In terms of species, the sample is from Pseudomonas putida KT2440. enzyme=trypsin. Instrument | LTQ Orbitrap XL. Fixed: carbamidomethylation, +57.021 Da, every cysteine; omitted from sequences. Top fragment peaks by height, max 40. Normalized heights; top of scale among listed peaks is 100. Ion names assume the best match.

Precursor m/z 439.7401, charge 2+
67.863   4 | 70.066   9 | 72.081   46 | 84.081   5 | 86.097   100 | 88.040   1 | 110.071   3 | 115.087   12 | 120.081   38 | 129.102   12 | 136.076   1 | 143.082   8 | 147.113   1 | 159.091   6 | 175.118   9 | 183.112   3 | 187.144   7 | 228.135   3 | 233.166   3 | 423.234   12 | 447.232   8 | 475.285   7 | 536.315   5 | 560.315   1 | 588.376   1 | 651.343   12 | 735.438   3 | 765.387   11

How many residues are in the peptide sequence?
7 residues in total.

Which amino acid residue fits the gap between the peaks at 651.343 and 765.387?
That is a gap of 114.044, so it matches asparagine (N) (residue mass 114.043).

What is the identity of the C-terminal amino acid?
R = arginine.

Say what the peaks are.
y1+ 175.118, y3+ 423.234, y4+ 536.315, y5+ 651.343, y6+ 765.387, b2+ 228.135, Imm-L/I 86.097, Imm-D 88.040, Imm-F 120.081

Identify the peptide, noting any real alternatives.
LNDLFTR
Match probability: 98%

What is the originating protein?
ATP-dependent DNA helicase DinG (dinG, Q88NS9), residues 377 to 383.

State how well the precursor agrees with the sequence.
From the calculated m/z, 439.7402, an error of -0.1 ppm follows.

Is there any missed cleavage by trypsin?
Zero.

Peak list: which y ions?
y1, y3, y4, y5 and y6.